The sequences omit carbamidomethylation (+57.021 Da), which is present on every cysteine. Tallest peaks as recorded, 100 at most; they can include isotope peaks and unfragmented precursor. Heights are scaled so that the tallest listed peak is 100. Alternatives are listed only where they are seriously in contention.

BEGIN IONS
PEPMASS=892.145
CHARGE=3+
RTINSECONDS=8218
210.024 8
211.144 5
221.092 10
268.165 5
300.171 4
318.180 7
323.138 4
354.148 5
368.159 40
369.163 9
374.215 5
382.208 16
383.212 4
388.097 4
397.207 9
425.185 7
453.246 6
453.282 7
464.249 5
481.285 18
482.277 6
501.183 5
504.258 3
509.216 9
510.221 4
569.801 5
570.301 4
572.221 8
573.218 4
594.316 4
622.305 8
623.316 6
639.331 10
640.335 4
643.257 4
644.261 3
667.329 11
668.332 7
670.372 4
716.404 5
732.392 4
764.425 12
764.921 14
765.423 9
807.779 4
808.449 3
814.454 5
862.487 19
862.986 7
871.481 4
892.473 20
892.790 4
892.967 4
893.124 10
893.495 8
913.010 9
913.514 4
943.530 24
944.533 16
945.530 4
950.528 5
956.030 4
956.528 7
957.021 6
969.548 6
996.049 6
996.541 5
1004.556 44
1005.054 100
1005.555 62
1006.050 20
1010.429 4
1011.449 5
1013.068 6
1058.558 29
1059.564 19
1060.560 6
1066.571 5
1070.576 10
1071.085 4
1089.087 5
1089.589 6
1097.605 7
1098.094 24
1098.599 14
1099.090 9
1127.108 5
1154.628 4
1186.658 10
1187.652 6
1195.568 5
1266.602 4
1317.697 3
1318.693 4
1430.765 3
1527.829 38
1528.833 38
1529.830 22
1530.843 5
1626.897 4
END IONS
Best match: YGFLWPGLNVPLMKN(deam)GAVQTIAQR (very strong)
Elemental formula: C124H192N32O32S
Monoisotopic mass: 2673.4101 Da
Explained intensity: 64%
Precursor neutral mass: 2673.413 Da
Peak labels: 1005.054 [y19²⁺ iso1]; 1005.555 [y19²⁺ iso2]; 1004.556 [y19²⁺]; 368.159 [b3]; 1528.833 [y14 iso1]; 1527.829 [y14]; 1058.558 [y10]; 943.530 [y9]; 1529.830 [y14 iso2]; 1006.050 [y19²⁺ iso3]; 1059.564 [y10 iso1]; 944.533 [y9 iso1]; 382.208 [int PGLN]; 764.921 [y14²⁺ iso1]; 764.425 [y14²⁺]; 667.329 [b5]; 221.092 [b2]; 1186.658 [y11]; 639.331 [a5]; 369.163 [b3 iso1]; 765.423 [y14²⁺ iso2]; 956.528 [y18²⁺ iso1]; 318.180 [int GFL]; 668.332 [b5 iso1]; 1097.605 [y20²⁺]; 996.049 [y19-NH3²⁺]; 1089.589 [y20-NH3²⁺ iso1]; 1060.560 [y10 iso2]; 1187.652 [y11 iso1]; 268.165 [int PGL]; 1530.843 [y14 iso3]; 374.215 [y3]; 1089.087 [y20-NH3²⁺]; 716.404 [y6]; 956.030 [y18²⁺]; 640.335 [a5 iso1]; 945.530 [y9 iso2]; 383.212 [int PGLN iso1]; 1318.693 [y12 iso1]; 1626.897 [y15]; 1317.697 [y12]; 1430.765 [y13]; 504.258 [int GFLW]

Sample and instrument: Species listed for the study: Homo sapiens and Mus musculus. Digestion was done with trypsin. Mass spectrometer: Q Exactive.